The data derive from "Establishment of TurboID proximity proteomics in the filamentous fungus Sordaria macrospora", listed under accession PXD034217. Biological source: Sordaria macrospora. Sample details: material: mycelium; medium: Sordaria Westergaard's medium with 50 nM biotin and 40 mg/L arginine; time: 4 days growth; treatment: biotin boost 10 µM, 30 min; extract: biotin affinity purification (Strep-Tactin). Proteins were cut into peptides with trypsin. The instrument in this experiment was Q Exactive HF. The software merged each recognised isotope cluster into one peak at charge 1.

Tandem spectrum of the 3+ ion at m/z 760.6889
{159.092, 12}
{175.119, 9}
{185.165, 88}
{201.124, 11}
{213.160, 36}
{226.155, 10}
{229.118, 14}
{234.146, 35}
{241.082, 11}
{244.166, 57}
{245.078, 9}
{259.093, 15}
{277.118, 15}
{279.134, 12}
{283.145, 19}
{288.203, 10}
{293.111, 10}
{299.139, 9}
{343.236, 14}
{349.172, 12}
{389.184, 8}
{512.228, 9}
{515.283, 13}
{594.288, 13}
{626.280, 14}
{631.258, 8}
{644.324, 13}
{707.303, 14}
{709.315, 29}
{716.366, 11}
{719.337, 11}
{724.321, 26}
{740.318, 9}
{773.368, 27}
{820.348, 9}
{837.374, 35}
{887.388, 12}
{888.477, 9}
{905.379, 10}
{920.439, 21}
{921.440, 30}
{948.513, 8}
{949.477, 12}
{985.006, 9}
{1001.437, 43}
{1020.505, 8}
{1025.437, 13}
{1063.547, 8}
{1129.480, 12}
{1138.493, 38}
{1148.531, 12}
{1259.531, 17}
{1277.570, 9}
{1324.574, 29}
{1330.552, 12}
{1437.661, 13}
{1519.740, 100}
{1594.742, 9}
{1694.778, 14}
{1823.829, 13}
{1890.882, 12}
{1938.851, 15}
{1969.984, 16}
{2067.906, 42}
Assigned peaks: 159.092 (Imm-W) | 185.165 (a(2)) | 213.160 (b(2)) | 234.146 (y(2)) | 349.172 (y(3)) | 512.228 (y(4)) | 626.280 (y(5)) | 719.337 (y(11)^2+) | 740.318 (y(6)) | 887.388 (y(7)) | 1001.437 (y(8)) | 1025.437 (y(17)-H2O^2+) | 1138.493 (y(9)) | 1324.574 (y(10)) | 1437.661 (y(11)) | 1694.778 (y(14)) | 1823.829 (y(15)) | 1938.851 (y(16)) | 2067.906 (y(17))
Peptide call: IVEDETGVLWHNFNNYDSK
Conf.: 99%
Formula: C102H146N26O34
Calculated mass: 2279.0495 Da
Mass error: -2.0 ppm
Explained intensity: 38%
Bond coverage: 14 of 18
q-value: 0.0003
Protein match: ubiquitinyl hydrolase 1 (SMACR_02643, A0A8S9A397)
Protein's organism: Sordaria macrospora
Neutral mass: 2279.045 Da
Residues the ladder does not order: I1-V2, T6-V8, S18-K19